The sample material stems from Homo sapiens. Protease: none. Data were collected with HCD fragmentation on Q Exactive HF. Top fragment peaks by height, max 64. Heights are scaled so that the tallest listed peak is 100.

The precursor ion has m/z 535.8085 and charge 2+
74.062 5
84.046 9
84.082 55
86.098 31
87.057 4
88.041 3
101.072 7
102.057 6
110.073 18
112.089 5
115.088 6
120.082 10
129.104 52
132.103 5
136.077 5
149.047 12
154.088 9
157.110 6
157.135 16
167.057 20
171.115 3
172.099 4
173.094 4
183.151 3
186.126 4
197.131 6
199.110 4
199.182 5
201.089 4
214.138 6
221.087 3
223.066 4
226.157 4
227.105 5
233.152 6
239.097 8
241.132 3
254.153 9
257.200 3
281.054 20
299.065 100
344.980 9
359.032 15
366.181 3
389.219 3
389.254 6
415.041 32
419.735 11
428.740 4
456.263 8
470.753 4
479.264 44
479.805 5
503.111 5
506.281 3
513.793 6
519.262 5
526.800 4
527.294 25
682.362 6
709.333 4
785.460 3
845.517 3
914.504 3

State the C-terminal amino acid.
Leucine or isoleucine, i.e. L/I.

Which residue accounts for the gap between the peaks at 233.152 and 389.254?
The residue matching the gap of 156.102 is arginine (R), residue mass 156.101.

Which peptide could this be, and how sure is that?
REVAPERTL
ID confidence: 0.99
Next best: none close

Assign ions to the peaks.
74.06 (Imm-T), 84.05 (Imm-E-H2O), 86.10 (Imm-L/I), 102.06 (Imm-E), 112.09 (Imm-R-NH3), 132.10 (y1), 233.15 (y2), 389.25 (y3), 419.74 (b7 2+), 456.26 (b4), 526.80 (precursor-H2O 2+), 527.29 (precursor-NH3 2+), 682.36 (b6), 785.46 (y7), 914.50 (y8)